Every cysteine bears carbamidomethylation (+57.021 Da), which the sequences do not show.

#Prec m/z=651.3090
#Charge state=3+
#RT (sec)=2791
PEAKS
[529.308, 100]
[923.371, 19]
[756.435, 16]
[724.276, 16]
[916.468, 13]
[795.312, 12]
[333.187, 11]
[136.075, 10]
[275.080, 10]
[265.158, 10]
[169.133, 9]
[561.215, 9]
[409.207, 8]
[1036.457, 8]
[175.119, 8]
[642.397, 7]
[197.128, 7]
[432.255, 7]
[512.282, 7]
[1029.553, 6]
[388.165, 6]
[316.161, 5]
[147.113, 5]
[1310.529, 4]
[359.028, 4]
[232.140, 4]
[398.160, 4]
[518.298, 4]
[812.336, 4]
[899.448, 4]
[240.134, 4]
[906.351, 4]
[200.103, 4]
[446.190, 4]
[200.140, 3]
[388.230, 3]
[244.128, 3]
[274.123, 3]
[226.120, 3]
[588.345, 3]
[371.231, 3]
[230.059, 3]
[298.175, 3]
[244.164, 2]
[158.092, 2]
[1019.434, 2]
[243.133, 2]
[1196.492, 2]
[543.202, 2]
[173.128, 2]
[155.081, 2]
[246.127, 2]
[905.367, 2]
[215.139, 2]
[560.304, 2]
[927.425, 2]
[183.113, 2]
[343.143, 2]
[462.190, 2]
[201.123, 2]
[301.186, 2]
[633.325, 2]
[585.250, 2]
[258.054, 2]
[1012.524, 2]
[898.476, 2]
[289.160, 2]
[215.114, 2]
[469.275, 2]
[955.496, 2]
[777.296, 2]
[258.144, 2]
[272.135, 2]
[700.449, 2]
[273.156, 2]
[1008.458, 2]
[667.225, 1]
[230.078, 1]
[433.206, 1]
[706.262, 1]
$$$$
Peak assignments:
mz,ion
175.119,y1 +R
232.140,y2 +G
333.187,y3 +T
432.255,y4 +V
529.308,y5 +P
265.158,y5²⁺
642.397,y6 +I
756.435,y7 +N
916.468,y8 +C
1029.553,y9 +L
244.128,b2 +KD
446.190,b4 +SD
561.215,b5 +D
724.276,b6 +Y
795.312,b7 +A
398.160,b7²⁺
923.371,b8 +Q
462.190,b8²⁺
1036.457,b9 +L
1196.492,b10 +C
1310.529,b11 +N
158.092,y1-NH3
215.114,y2-NH3
316.161,y3-NH3
512.282,y5-NH3
899.448,y8-NH3
1012.524,y9-NH3
226.120,b2-H2O
543.202,b5-H2O
706.262,b6-H2O
777.296,b7-H2O
905.367,b8-H2O
906.351,b8-NH3
1019.434,b9-NH3
1008.458,a9
169.133,internal-PV-CO
173.128,internal-VT-CO
183.113,internal-VT-H2O
197.128,internal-PV
200.103,internal-AQ
201.123,internal-VT
240.134,internal-VTG-H2O
246.127,internal-LC-CO
258.144,internal-VTG
274.123,internal-LC
275.080,internal-CN
298.175,internal-PVT
388.165,internal-LCN
136.075,immonium Y
Top candidate: KDSDDYAQLCNIPVTGR [very strong]
Modified residues: only the fixed ones; Precursor error: -2.7 ppm; Source protein: Latent-transforming growth factor beta-binding protein 1 (LTBP1, Q14766); Residues: 1568-1584; Protein's organism: Homo sapiens; Precursor neutral mass: 1950.905 Da; Stretches of unproven order: K1-D2, S3-D4

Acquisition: Organism(s): Homo sapiens. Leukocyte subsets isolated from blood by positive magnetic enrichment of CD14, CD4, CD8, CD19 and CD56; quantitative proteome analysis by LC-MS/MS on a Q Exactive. The sample: clinical group: rheumatoid arthritis; material: CD8+ T cells; method: LC-MS/MS Q Exactive. Note that fragmentation was by HCD.